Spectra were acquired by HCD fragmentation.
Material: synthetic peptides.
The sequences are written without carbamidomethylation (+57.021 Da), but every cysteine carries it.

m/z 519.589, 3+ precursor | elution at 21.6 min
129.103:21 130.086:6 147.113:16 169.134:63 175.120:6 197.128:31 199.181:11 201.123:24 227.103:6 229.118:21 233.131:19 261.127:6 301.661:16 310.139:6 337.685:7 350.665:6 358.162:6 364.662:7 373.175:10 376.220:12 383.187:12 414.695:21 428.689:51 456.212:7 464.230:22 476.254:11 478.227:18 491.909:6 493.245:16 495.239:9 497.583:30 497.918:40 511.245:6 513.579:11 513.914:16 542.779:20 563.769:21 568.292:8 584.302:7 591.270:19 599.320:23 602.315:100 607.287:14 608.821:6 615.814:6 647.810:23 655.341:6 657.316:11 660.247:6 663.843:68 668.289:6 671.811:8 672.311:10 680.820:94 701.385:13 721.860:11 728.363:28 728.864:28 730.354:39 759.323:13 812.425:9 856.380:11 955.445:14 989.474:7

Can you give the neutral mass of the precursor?
Subtract 1.00728 from the m/z and multiply the result by 3: 1555.745 Da.

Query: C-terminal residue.
Lysine, written K.

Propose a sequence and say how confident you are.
{"PVFSHCQVPETQK": "confident, 99%"}

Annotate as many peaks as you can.
y1-H2O+ 129.103, y1-NH3+ 130.086, y1+ 147.113, a2+ 169.134, b2+ 197.128, internal PE 227.103, y5++ 301.661, b6++ 364.662, y3+ 376.220, b7++ 428.689, internal PETQ 456.212, b8++ 478.227, y8++ 495.239, prec-NH3+++ 513.914, y9++ 563.769, b5+ 568.292, y5-H2O+ 584.302, b10++ 591.270, y5+ 602.315, y10++ 607.287, y11-H2O++ 671.811, y11-NH3++ 672.311, y11++ 680.820, y6+ 701.385, y12++ 730.354, b7+ 856.380, b8+ 955.445, y8+ 989.474

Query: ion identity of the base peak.
The ion y5+ gives the peak at m/z 602.315; it corresponds to the last 5 residues (PETQK), charge 1+.

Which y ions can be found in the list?
y1, y3, y5, y6, y8, y9, y10, y11 and y12.